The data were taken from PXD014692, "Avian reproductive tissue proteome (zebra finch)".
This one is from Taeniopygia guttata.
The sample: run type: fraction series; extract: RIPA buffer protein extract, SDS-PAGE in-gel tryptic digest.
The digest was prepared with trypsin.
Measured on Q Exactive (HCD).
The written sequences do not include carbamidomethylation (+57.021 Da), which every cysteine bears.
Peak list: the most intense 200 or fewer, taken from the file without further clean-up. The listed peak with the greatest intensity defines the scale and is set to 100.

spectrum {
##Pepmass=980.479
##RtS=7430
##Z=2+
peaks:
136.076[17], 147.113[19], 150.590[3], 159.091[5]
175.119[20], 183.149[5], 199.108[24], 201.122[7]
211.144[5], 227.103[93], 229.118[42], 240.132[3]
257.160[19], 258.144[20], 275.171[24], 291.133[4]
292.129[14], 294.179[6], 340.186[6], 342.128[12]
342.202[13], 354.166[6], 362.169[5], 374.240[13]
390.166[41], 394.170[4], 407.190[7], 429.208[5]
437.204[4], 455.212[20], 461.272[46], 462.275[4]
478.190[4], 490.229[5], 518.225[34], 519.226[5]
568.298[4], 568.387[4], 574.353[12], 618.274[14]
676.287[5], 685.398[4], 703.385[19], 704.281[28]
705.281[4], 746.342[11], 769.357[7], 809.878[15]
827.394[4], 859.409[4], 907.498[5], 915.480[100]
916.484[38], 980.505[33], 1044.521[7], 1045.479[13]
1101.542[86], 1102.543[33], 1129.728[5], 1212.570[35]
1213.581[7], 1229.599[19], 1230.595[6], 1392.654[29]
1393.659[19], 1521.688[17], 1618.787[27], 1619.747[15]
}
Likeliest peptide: IDLPEYQGEPDEISVQK [very high, 99%]
Modified residues: none
Calculated mass: 1958.9473 Da
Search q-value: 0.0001
Neutral mass: 1958.943 Da
Order not shown by the fragments: I1-D2, P10-D11
Fragment assignments: 147.113 y1, 275.171 y2, 374.240 y3, 461.272 y4, 574.353 y5, 703.385 y6, 915.480 y8, 1044.521 y9, 1101.542 y10, 1229.599 y11, 1392.654 y12, 1521.688 y13, 809.878 y14^2, 229.118 b2, 342.202 b3, 568.298 b5, 859.409 b7, 1045.479 b9, 257.160 y2-H2O, 258.144 y2-NH3, 685.398 y6-H2O, 1212.570 y11-NH3, 201.122 a2, 183.149 int(LP-CO), 199.108 int(PE-CO), 211.144 int(LP), 227.103 int(PE), 292.129 int(YQ), 340.186 int(LPE), 342.128 int(EPD), 390.166 int(PEY), 455.212 int(DLPE), 478.190 int(EYQG), 518.225 int(PEYQ), 136.076 Imm-Y, 462.275 y4 iso1, 519.226 int(PEYQ) iso1, 916.484 y8 iso1, 1102.543 y10 iso1, 1213.581 y11-NH3 iso1, 1230.595 y11 iso1, 1393.659 y12 iso1